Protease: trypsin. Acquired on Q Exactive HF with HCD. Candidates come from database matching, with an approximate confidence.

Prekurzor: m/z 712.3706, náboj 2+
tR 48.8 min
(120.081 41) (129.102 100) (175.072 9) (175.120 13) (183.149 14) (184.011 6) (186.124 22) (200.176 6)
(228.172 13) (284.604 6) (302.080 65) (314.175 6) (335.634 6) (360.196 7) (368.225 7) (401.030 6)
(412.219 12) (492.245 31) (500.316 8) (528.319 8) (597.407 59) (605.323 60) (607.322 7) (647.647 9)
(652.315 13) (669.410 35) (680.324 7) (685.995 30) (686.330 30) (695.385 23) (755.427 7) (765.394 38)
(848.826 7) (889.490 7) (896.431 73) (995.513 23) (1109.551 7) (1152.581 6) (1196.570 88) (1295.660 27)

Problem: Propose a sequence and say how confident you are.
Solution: KVSNVMLYEQGR
P(correct): 99%

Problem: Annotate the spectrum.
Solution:
| m/z | ion |
|---|---|
| 1196.570 | y10 |
| 896.431 | y7 |
| 765.394 | y6 |
| 1295.660 | y11 |
| 995.513 | y8 |
| 228.172 | b2 |
| 652.315 | y5 |
| 175.120 | y1 |
| 412.219 | b4-NH3 |
| 528.319 | b5 |
| 1109.551 | y9 |
| 360.196 | y3 |
| 755.427 | b7-NH3 |
| 200.176 | a2 |

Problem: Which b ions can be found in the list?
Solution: b2 and b5.

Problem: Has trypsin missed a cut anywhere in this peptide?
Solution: The sequence shows 1: after K1.